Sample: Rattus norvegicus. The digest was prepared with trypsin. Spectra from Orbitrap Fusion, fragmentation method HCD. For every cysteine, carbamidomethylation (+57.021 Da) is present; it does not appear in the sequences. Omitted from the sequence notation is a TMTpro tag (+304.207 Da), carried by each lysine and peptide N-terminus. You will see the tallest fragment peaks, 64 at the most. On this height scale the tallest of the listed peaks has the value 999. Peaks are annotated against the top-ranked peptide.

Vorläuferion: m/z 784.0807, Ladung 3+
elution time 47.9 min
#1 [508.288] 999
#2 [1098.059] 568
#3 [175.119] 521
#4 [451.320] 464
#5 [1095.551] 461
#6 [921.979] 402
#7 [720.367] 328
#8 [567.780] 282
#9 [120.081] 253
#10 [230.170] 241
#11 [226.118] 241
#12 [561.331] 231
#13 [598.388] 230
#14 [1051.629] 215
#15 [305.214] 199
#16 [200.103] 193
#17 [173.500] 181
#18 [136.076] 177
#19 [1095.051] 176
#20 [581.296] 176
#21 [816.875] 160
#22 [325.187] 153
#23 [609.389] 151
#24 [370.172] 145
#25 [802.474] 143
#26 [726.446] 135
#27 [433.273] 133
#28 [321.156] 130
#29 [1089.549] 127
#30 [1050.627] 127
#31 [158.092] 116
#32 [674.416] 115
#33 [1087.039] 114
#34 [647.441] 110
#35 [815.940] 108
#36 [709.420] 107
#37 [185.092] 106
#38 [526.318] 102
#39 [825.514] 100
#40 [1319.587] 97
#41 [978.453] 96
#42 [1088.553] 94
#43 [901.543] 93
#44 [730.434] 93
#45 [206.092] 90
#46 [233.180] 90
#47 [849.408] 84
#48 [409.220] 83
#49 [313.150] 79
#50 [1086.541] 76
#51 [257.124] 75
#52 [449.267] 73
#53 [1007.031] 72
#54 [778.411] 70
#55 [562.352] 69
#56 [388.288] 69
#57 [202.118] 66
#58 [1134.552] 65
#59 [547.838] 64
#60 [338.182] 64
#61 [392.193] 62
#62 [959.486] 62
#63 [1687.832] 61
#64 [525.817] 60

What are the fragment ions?
175.119	y1
338.182	y2
409.220	y3
508.288	y4
720.367	y6
849.408	y7
978.453	y8
1134.552	y9
567.780	y9++
959.486	y16++
433.273	b1
561.331	b2
674.416	b3
802.474	b4
901.543	b5
815.940	b11++
921.979	b13++
1007.031	b15++
1088.553	b16++
158.092	y1-NH3
321.156	y2-NH3
392.193	y3-NH3
1319.587	y11-NH3
778.411	p-NH3+++
136.076	Y immonium
305.214	whole tag

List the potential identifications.
QQLQVISDREEPDVAYR [almost certain, 99%]